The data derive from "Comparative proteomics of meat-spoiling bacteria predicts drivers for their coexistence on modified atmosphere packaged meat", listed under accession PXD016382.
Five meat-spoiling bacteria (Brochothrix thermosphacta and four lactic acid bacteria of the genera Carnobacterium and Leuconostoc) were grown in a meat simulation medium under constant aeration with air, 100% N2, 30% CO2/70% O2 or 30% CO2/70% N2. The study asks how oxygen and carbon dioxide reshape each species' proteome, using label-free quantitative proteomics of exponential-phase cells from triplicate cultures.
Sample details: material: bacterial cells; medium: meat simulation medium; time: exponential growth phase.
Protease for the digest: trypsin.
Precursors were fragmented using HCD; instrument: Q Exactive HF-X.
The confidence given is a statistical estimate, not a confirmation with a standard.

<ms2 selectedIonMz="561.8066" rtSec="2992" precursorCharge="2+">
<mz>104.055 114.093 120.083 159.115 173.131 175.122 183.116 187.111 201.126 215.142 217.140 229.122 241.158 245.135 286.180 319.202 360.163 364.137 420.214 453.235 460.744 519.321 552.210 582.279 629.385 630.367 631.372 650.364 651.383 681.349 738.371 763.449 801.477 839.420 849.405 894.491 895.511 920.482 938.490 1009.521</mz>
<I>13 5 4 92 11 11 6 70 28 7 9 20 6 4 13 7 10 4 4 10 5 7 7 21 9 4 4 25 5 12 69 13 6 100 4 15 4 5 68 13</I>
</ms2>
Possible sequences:
  IDMIMTVATK (confidence 99%)
Modifications: none | Chemical formula: C48H87N11O15S2 | Precursor error: +14.4 ppm | Intensity explained: 21% | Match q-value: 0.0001 | Observed mass: 1121.599 Da | Order taken from the database: T6-V7, A8-K10
Fragment ions:
319.202  y3
519.321  y5
650.364  y6
763.449  y7
894.491  y8
1009.521  y9
229.122  b2
360.163  b3
201.126  a2
104.055  Imm-M
Probable second peptide in the scan: SVVTGVEMFR (2+, m/z 562.80): y1 175.122, b2 187.111, b3 286.180, y3 453.235, y4 582.279, y5 681.349, y6 738.371, y7 839.420, y8 938.490